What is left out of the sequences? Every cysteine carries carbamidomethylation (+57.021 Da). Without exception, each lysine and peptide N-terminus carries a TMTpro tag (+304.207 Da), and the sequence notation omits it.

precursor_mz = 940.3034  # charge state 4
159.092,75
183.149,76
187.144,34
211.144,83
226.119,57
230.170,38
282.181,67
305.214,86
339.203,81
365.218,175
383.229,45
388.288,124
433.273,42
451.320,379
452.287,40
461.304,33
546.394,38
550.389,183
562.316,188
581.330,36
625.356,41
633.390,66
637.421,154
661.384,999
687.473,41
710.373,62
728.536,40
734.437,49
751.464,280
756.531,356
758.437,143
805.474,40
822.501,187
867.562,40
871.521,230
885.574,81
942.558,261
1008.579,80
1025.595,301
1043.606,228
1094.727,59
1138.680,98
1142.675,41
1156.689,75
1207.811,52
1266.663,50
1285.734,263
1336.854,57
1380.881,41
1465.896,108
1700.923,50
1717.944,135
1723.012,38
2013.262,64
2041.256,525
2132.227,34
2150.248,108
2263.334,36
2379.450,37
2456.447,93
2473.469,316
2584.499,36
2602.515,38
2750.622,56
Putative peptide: QEVPLATLEPLLKPQLIEEWANSVK, 99%
Monoisotopic mass: 3757.1851 Da | Error: -0.2 ppm | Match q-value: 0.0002 | Species: Rattus norvegicus | Precursor neutral mass: 3757.184 Da
Assignments:
159.092,75 (imm(W))
183.149,76 (int(PL-28))
187.144,34 (unassigned)
211.144,83 (int(PL))
226.119,57 (int(PQ))
230.170,38 (unassigned)
282.181,67 (int(PLA))
305.214,86 (whole tag)
339.203,81 (int(PQL))
365.218,175 (unassigned)
383.229,45 (int(PLAT))
388.288,124 (unassigned)
433.273,42 (b1)
451.320,379 (y1)
452.287,40 (int(PQLI))
461.304,33 (unassigned)
546.394,38 (int(LK))
550.389,183 (y2)
562.316,188 (b2)
581.330,36 (int(PQLIE))
625.356,41 (int(PLATLE))
633.390,66 (a3)
637.421,154 (y3)
661.384,999 (b3)
687.473,41 (unassigned)
710.373,62 (int(PQLIEE))
728.536,40 (unassigned)
734.437,49 (y4-17)
751.464,280 (y4)
756.531,356 (int(PLLK))
758.437,143 (b4)
805.474,40 (y5-17)
822.501,187 (y5)
867.562,40 (unassigned)
871.521,230 (b5)
885.574,81 (unassigned)
942.558,261 (b6)
1008.579,80 (y6)
1025.595,301 (b7-18)
1043.606,228 (b7)
1094.727,59 (unassigned)
1138.680,98 (b8-18)
1142.675,41 (unassigned)
1156.689,75 (b8)
1207.811,52 (unassigned)
1266.663,50 (y8)
1285.734,263 (b9)
1336.854,57 (unassigned)
1380.881,41 (unassigned)
1465.896,108 (unassigned)
1700.923,50 (y12-17)
1717.944,135 (y12)
1723.012,38 (unassigned)
2013.262,64 (a13)
2041.256,525 (b13)
2132.227,34 (y13-18)
2150.248,108 (y13)
2263.334,36 (y14)
2379.450,37 (b16)
2456.447,93 (y16-17)
2473.469,316 (y16)
2584.499,36 (y17-18)
2602.515,38 (y17)
2750.622,56 (b19)

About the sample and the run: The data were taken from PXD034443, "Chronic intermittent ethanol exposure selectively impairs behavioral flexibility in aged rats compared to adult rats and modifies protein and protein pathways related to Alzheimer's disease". Species sampled: Rattus norvegicus. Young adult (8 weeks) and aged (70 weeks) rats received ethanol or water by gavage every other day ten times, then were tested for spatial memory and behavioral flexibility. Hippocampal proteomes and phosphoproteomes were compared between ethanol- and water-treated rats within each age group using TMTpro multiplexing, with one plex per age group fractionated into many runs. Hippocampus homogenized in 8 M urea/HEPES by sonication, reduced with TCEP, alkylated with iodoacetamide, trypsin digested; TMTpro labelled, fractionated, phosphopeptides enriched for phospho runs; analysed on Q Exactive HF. Digestion protease: trypsin. Spectra were acquired on Q Exactive HF.